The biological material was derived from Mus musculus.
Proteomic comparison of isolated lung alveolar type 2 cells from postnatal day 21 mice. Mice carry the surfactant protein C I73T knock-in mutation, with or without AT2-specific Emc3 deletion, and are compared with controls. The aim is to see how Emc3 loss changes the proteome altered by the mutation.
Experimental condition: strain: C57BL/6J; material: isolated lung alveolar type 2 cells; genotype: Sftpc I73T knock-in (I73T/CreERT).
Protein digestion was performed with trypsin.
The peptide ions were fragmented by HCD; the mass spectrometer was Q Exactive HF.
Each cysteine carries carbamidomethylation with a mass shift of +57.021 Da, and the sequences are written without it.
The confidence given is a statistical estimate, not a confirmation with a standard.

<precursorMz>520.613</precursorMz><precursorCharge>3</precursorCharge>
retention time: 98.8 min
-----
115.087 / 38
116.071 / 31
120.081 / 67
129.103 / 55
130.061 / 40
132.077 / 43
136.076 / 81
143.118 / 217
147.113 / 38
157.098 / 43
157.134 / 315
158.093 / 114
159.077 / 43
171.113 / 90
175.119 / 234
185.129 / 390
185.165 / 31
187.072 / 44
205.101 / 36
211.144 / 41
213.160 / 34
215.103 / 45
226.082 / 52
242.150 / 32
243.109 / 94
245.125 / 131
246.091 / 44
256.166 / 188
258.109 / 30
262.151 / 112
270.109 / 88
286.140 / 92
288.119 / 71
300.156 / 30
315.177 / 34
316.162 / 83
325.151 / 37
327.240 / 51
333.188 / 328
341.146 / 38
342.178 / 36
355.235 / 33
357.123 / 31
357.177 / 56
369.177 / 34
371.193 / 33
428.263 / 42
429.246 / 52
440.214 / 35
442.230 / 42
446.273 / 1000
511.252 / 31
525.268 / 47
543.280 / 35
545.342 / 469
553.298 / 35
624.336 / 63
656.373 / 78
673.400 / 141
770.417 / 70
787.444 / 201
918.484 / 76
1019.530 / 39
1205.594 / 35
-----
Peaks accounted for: 175.119 [y1 +R]; 262.151 [y2 +S]; 333.188 [y3 +A]; 446.273 [y4 +L]; 545.342 [y5 +V]; 673.400 [y6 +Q]; 787.444 [y7 +N]; 918.484 [y8 +M]; 1019.530 [y9 +T]; 1205.594 [y11 +DA]; 185.129 [b2 +LA]; 256.166 [b3 +A]; 355.235 [b4 +V]; 158.093 [y1-NH3]; 245.125 [y2-NH3]; 315.177 [y3-H2O]; 316.162 [y3-NH3]; 428.263 [y4-H2O]; 429.246 [y4-NH3]; 656.373 [y6-NH3]; 770.417 [y7-NH3]; 624.336 [b7-H2O]; 157.134 [a2]; 327.240 [a4]; 143.118 [internal-AV-CO]; 159.077 [internal-AS]; 171.113 [internal-AV]; 185.165 [internal-VL-CO]; 187.072 [internal-DA]; 213.160 [internal-VL]; 215.103 [internal-VD]; 242.150 [internal-AAV]; 243.109 [internal-NQ]; 246.091 [internal-MN]; 270.109 [internal-DAT-H2O]; 286.140 [internal-AVD]; 288.119 [internal-DAT]; 342.178 [internal-NQV]; 357.177 [internal-AAVD]
Peptide candidates:
  LAAVDATMNQVLASR (confidence 99%)
Mods: none
Monoisotopic mass: 1558.8137 Da
Backbone bonds with an ion: 12 of 14
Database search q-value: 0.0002
Species: Mus musculus
Order taken from the database: L1-A2, D5-A6